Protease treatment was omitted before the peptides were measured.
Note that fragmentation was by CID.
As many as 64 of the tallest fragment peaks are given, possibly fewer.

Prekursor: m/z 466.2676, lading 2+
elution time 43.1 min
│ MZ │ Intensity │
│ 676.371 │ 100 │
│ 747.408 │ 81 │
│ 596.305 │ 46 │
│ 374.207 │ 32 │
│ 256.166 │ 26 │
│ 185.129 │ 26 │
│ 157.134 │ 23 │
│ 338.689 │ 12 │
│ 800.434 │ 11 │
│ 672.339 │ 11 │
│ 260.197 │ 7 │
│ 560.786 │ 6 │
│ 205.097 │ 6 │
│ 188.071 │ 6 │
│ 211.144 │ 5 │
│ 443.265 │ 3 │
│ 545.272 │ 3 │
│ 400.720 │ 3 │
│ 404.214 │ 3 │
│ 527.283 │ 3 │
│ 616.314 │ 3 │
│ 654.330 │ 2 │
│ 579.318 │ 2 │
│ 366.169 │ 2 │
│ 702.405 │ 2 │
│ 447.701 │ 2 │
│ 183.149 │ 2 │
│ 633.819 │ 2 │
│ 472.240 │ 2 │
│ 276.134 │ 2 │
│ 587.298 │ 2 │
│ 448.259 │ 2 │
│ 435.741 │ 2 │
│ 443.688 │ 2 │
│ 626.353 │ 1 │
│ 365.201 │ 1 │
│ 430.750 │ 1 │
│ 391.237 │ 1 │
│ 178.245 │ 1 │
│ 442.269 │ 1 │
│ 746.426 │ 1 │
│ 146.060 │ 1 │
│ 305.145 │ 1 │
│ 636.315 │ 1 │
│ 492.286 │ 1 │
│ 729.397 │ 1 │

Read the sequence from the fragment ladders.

From precursor m/z 466.2676 and charge 2+, the neutral mass comes to 930.521 Da.

With water plus a proton (19.018) as the starting point, the y ladder from the C-terminus reads:
y2 260.197: +241.179 = tentatively K + L/I, order unknown
y3 391.237: +131.040 = M
y4 492.286: +101.049 = T
y5 579.318: +87.032 = S
y6 676.371: +97.053 = P
y7 747.408: +71.037 = A
What is left from the last y ion to MH+: 184.12 = tentatively A + L/I, order unknown

With a proton (1.007) as the starting point, the b ladder from the N-terminus reads:
b2 185.129: +184.122 = tentatively A + L/I, order unknown
b3 256.166: +71.037 = A
b ion 672.339: +416.173 = an open gap
b ion 800.434: +128.095 = K
Subtract the last b ion from the whole peptide (MH+, less water): 113.08 = L/I

The steps fix (184.122 Da)APSTMKL, where a mass stands for residues that they leave open. Any L could be I.

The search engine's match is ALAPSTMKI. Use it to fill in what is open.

Gap 184.122 -> AL (184.121)
Its calculated mass is 930.521 Da, and the precursor gives 930.521.

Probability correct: 0.99
Peak assignments: 676.37: y6; 747.41: y7; 374.21: y7(2+); 256.17: b3; 185.13: b2; 157.13: a2; 338.69: y6(2+); 800.43: b8; 672.34: b7; 260.20: y2; 545.27: int PSTMK; 400.72: b8(2+); 654.33: b7-H2O; 579.32: y5; 365.20: y7-H2O(2+); 430.75: y8(2+); 391.24: y3; 492.29: y4; 729.40: y7-H2O